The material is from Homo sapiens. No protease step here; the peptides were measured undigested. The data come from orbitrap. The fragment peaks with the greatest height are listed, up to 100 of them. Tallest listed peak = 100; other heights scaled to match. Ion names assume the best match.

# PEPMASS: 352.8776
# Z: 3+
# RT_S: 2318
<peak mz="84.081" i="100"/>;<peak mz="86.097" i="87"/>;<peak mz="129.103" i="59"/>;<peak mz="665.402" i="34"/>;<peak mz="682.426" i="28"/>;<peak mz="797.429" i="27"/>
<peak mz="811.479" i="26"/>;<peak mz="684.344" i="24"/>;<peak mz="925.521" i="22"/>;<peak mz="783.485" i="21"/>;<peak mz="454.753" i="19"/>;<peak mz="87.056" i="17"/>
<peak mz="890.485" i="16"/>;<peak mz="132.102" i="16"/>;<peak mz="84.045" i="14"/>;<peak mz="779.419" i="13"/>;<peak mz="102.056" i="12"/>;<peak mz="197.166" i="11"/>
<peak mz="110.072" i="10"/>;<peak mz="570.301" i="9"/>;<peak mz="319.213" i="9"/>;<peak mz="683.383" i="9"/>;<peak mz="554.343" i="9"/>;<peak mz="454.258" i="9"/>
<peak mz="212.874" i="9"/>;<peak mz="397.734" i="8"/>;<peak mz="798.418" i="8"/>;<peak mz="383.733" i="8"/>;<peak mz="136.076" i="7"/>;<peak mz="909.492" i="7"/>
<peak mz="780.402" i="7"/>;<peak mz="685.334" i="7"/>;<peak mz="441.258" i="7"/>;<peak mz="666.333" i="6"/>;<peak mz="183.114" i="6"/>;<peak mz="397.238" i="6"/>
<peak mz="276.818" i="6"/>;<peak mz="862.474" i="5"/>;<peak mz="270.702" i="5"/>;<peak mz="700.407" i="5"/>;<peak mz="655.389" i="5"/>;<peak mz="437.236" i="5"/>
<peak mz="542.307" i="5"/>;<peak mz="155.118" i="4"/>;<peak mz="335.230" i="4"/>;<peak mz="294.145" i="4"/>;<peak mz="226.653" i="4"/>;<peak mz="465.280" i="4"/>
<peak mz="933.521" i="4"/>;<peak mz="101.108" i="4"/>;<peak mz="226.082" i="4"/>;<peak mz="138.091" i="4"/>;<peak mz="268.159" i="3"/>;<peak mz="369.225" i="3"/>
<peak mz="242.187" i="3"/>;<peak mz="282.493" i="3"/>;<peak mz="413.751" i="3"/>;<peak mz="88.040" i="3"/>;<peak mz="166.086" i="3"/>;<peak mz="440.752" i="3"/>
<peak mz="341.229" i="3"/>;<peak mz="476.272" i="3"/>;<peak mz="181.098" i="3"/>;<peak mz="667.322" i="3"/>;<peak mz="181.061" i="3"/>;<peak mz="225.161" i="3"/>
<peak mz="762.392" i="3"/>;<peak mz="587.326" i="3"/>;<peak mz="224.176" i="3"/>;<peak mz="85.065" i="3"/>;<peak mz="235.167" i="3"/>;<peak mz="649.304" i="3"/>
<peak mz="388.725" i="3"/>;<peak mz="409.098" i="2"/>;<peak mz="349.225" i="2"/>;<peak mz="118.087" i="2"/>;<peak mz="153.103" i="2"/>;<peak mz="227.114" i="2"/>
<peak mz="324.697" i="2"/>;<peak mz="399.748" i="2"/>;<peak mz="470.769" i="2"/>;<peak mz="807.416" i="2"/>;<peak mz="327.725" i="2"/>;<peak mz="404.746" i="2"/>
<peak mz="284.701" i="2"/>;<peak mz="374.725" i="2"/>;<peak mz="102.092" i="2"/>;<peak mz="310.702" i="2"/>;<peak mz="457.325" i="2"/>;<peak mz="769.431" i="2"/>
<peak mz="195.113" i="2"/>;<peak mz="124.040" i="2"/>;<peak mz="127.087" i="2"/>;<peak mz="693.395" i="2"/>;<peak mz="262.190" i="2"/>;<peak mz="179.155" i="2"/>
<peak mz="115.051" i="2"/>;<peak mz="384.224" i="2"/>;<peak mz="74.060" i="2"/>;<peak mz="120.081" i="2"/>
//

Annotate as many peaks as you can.
y1 +L = 132.102; b2 +KL = 242.187; b4^2+ +AR = 235.167; b5^2+ +V = 284.701; b7 +NE = 811.479; b8 +N = 925.521; y7-H2O = 797.429; y7-NH3 = 798.418; b2-H2O = 224.176; b2-NH3 = 225.161; b4-NH3^2+ = 226.653; b7-H2O^2+ = 397.238; b7-NH3^2+ = 397.734; b8-H2O^2+ = 454.258; b8-NH3^2+ = 454.753; a1 = 101.108; a7 = 783.485; int. LAR = 341.229; int. ARVN = 441.258; immonium E-H2O = 84.045; immonium K-NH3 = 84.081; immonium L/I = 86.097; immonium N = 87.056; immonium E = 102.056

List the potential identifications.
KLARVNENL - high

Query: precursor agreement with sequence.
theoretical_mz=352.8769; error=+2.1 ppm.

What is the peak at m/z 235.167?
The peak at m/z 235.167 belongs to b4^2+, i.e. the first 4 residues (KLAR), charge 2+.

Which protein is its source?
Microtubule nucleation factor SSNA1 (SSNA1, O43805), residues 53 to 61.

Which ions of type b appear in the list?
b2, b4, b5, b7 and b8.